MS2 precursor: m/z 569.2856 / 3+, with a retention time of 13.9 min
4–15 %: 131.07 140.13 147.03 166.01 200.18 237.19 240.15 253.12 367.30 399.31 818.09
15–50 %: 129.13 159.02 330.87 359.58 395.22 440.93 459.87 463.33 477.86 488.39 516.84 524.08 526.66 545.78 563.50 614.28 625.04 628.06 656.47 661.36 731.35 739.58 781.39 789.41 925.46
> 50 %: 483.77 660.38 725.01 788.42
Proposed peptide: ASVHDSLAHGAPMREK
ID confidence: 99%
Modifications: none | Calculated monoisotopic mass: 1704.8366 Da | Precursor mass error: -0.9 ppm | Backbone bonds with an ion: 9 of 15
Fragment assignments: y1 147.03 | y5 660.38 | y5^2 330.87 | y6 731.35 | y7 788.42 | y8 925.46 | y8^2 463.33 | y12^2 656.47 | y13^2 725.01 | y13^3 483.77 | y14^3 516.84 | y15^2 818.09 | y15^3 545.78 | b2 159.02 | b4 395.22 | b8 781.39 | b9^2 459.87 | b10^2 488.39 | b11^2 524.08 | y1-18 129.13 | b3-18 240.15 | a2 131.07 | a4 367.30 | b14^3 or y13-18^3 477.86 | y5+i 661.36 | y7+i 789.41

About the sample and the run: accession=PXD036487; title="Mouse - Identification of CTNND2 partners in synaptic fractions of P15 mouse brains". The sample is from Mus musculus. The sample: strain: Swiss; material: brain synaptic membrane fraction; time: postnatal day 15. Proteins were subjected to digestion with trypsin. Spectra were recorded on Orbitrap Fusion using HCD fragmentation. MS2 resolution: low (0.5 m/z tolerance).